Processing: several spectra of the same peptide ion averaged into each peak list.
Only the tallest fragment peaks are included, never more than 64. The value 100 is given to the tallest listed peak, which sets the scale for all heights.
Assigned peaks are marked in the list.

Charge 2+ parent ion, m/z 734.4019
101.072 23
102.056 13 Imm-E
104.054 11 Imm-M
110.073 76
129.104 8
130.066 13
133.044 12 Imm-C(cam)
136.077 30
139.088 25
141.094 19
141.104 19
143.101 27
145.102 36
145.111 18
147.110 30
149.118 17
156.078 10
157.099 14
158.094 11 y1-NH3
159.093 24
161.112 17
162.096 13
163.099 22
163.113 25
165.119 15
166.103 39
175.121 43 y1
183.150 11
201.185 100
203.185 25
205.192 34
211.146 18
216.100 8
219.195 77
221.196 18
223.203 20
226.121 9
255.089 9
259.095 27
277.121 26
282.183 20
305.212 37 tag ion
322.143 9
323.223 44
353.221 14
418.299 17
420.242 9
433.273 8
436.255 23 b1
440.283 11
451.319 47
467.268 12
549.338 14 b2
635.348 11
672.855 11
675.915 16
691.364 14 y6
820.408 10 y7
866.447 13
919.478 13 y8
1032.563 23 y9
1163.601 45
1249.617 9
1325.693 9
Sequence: [iTRAQ8plex]-MLVEC[Carbamidomethyl]LSVGR
Conf.: 90%
Elemental formula: C55[13C]7H110N17[15N]O18S2; Monoisotopic mass: 1466.7892 Da; Cleavages seen: 5 of 9; Protein's organism: Escherichia coli; Residues whose order the peaks leave open: C5-G9

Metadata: Species: Escherichia coli. Precursor fragmentation: HCD.